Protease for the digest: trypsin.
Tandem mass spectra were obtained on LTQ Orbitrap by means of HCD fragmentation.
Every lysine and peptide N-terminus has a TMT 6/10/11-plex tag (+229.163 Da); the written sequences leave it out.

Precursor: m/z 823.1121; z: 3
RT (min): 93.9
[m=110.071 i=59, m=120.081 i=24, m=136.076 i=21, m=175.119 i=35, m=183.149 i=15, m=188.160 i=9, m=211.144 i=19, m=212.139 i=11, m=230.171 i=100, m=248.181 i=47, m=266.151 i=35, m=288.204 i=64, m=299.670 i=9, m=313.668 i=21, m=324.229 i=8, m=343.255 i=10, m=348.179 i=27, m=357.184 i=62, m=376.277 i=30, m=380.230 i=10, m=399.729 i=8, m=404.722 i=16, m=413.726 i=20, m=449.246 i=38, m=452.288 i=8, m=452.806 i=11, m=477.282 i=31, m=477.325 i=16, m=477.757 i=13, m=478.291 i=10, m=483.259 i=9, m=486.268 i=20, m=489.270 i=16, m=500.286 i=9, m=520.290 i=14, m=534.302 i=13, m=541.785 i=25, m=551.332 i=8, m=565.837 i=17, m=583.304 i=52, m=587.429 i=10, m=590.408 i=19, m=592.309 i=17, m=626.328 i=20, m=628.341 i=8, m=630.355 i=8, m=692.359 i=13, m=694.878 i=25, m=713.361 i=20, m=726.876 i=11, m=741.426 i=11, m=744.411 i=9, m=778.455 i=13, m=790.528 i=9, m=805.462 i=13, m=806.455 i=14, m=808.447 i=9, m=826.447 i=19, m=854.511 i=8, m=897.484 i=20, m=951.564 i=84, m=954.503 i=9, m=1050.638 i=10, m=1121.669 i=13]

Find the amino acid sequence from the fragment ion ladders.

Precursor record: m/z 823.1121 | charge 3+ | neutral mass 2466.314 Da.

Starting from water plus a proton (19.018), the y series reads from the C-terminus:
y1 175.119: +156.101 = R
y2 288.204: +113.085 = L/I
y4 500.286: +212.082 = maybe D + P; order not shown
y5 628.341: +128.055 = Q
y6 741.426: +113.085 = L/I
y7 854.511: +113.085 = L/I
y8 951.564: +97.053 = P
y9 1050.638: +99.074 = V
y10 1121.669: +71.031 = A
From the final y ion to the whole peptide (MH+): 1345.65 = an unresolved gap

From a start of one proton (1.007), the b ions read from the N-terminal end:
b2 489.270: +488.263 = maybe C + R, or M + Q, after taking off the terminal +229.16; order not shown
b3 626.328: +137.058 = H
b4 713.361: +87.033 = S
b5 826.447: +113.086 = L/I
b6 897.484: +71.037 = A
b7 954.503: +57.019 = G

Joining the ladders at b 954.503 and y 1121.669: 392.16 = an unresolved gap

Combined: (488.263 Da)HSLAG(392.16 Da)AVPLLQ(212.082 Da)LR. These steps give only the mass of each gap. L is written for L/I.

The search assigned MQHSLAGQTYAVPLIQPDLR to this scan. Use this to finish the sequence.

488.263 Da is [TMT6plex]-MQ, whose residues add up to 488.262.
392.16 Da is QTY, whose residues add up to 392.170.
212.082 Da is PD, whose residues add up to 212.080.
Calculated mass 2466.326 Da; observed 2466.314 Da.

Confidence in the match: probable
Matched peaks: 110.071 [immonium H] | 136.076 [immonium Y] | 175.119 [y1+] | 183.149 [PL-CO internal] | 211.144 [PL internal] | 230.171 [intact tag] | 288.204 [y2+] | 313.668 [b3++] | 324.229 [PLI internal] | 348.179 [b4-H2O++] | 357.184 [b4++] | 404.722 [b5-H2O++] | 413.726 [b5++] | 449.246 [b6++] | 452.288 [PLIQ internal] | 477.757 [b7++] | 483.259 [y4-NH3+] | 489.270 [b2+] | 500.286 [y4+] | 541.785 [b8++] | 583.304 [b9-H2O++] | 592.309 [b9++] | 626.328 [b3+] | 628.341 [y5+] | 713.361 [b4+] | 741.426 [y6+] | 826.447 [b5+] | 854.511 [y7+] | 897.484 [b6+] | 951.564 [y8+] | 954.503 [b7+] | 1050.638 [y9+] | 1121.669 [y10+]